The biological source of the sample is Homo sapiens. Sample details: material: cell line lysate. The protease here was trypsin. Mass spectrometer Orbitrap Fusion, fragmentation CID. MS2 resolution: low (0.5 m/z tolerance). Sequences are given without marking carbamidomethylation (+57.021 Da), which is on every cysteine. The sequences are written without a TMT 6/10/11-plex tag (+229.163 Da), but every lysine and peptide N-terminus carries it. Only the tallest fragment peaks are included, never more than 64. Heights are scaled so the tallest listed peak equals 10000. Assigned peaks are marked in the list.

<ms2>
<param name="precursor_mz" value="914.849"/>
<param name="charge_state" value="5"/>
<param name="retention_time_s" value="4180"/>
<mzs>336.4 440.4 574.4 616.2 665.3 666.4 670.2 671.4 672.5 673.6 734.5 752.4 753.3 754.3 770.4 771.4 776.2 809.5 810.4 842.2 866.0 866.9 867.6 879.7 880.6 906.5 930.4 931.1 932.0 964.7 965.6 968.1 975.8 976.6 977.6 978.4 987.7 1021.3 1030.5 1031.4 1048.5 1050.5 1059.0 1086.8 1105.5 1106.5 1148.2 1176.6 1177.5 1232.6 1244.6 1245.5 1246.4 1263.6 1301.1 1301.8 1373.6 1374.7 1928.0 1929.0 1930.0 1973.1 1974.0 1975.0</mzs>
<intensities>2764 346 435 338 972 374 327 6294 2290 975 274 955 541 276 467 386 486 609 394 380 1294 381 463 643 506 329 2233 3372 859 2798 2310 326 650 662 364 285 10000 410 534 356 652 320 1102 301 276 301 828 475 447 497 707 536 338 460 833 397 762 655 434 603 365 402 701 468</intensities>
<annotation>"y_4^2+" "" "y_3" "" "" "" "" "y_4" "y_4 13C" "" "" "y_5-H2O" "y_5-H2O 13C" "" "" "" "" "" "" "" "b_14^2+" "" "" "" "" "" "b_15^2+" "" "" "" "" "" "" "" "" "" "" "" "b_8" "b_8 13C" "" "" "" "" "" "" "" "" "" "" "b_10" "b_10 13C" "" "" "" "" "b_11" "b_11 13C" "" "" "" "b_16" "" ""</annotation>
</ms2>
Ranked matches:
1) GQEEGGGWDVEEDLELPPELDISPGAAGGAEDGFFVPPTK (prob. 60%)
2) another sequence or form (prob. 40%)
Neutral mass: 4569.209 Da